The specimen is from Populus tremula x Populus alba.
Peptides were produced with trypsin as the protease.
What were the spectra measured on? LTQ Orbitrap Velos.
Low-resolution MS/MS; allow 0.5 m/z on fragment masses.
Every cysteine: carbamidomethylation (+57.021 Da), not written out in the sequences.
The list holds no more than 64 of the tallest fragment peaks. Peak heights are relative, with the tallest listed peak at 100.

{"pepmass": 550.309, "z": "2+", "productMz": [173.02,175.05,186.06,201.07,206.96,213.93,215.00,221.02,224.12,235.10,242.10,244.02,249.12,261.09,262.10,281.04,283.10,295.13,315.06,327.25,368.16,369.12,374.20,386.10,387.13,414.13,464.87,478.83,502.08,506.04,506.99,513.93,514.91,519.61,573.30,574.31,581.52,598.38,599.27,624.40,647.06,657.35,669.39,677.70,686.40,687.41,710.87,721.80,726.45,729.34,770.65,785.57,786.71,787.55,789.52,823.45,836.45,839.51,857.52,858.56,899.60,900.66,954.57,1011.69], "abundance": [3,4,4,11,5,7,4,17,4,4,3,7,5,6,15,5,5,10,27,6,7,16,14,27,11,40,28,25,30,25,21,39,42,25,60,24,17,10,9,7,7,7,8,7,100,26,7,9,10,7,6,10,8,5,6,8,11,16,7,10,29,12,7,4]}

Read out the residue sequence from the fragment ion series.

The precursor appears at m/z 550.309 with charge 2+; its neutral mass is 1098.603 Da.

y-ion ladder, read starting at the C-terminus, from H2O plus a proton (19.018):
y2 261.09: +242.07 = possibly E + L/I, or K/Q + N
y3 374.20: +113.11 = L/I
y5 573.30: +199.10 = possibly A + K/Q
y6 686.40: +113.10 = L/I
y7 785.57: +99.17 = V
y8 899.60: +114.03 = N
The gap from the last y ion to the whole peptide (MH+) is 200.01, which corresponds to possibly A + E, or L/I + S, or T + V

Reading the b ions from the N-terminus, with a proton (1.007) as the start:
b2 201.07: +200.06 = possibly A + E, or L/I + S, or T + V
b3 315.06: +113.99 = N
b4 414.13: +99.07 = V
b6 598.38: +184.25 = possibly A + L/I, or P + S
b7 726.45: +128.07 = K/Q
b8 839.51: +113.06 = L/I
What remains between the final b ion and the whole peptide (MH+, less water)? 242.09 = possibly E + L/I, or K/Q + N

From b 598.38, y 573.30 and the neutral mass: 71.06 = A

That gives <gap 200.06>NVLA(K/Q)L<gap 242.07>; these steps do not settle the rest. Read L as L or I.

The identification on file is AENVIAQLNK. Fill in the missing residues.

AE accounts for the 200.06 gap (calc. 200.080).
NK accounts for the 242.07 gap (calc. 242.138).
The peptide's calculated mass is 1098.603 Da.

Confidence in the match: confident
Ions assigned:
686.40,y6
573.30,y5
514.91,y9(2+)
414.13,b4
899.60,y8
315.06,b3
386.10,a4
687.41,y6 13C
574.31,y5 13C
839.51,b8
374.20,y3
900.66,y8 13C
201.07,b2
785.57,y7
726.45,b7
598.38,b6
669.39,y6-NH3
244.02,y2-NH3
261.09,y2
173.02,a2